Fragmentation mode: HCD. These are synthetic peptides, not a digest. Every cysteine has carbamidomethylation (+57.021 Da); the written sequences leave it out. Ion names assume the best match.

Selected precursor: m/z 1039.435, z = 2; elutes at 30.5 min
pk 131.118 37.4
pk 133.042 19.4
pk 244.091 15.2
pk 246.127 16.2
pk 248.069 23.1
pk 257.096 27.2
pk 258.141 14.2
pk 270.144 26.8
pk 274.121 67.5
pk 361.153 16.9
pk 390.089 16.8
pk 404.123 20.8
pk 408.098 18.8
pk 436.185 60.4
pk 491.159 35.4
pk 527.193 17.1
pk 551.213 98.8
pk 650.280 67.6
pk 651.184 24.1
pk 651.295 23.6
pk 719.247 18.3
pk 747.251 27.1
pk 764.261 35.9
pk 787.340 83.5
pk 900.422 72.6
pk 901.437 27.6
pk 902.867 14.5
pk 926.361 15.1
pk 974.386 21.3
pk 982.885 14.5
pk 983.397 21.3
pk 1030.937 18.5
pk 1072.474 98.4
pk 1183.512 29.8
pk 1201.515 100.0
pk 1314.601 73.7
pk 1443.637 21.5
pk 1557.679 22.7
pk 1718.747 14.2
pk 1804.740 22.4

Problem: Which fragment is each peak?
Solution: 133.04 [imm. C(cam)] | 244.09 [int NE] | 246.13 [a2] | 248.07 [int CS] | 258.14 [y2-H2O] | 274.12 [b2] | 361.15 [b3] | 390.09 [int CSC-H2O] | 404.12 [int CNE] | 408.10 [int CSC] | 436.19 [y3] | 551.21 [y4] | 650.28 [y5] | 747.25 [b6-NH3] | 764.26 [b6] | 787.34 [y6] | 900.42 [y7] | 902.87 [y15++] | 974.39 [y16-NH3++] | 982.89 [y16++] | 1072.47 [y9] | 1183.51 [y10-H2O] | 1201.52 [y10] | 1314.60 [y11] | 1443.64 [y12] | 1557.68 [y13] | 1804.74 [y15]

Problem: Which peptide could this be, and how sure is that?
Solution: ICSCNEIEGDLHVDCEK
Confidence: near certain

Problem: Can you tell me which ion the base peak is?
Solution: m/z 1201.515 is due to y10, that is, the last 10 residues (EGDLHVDCEK), charge 1+.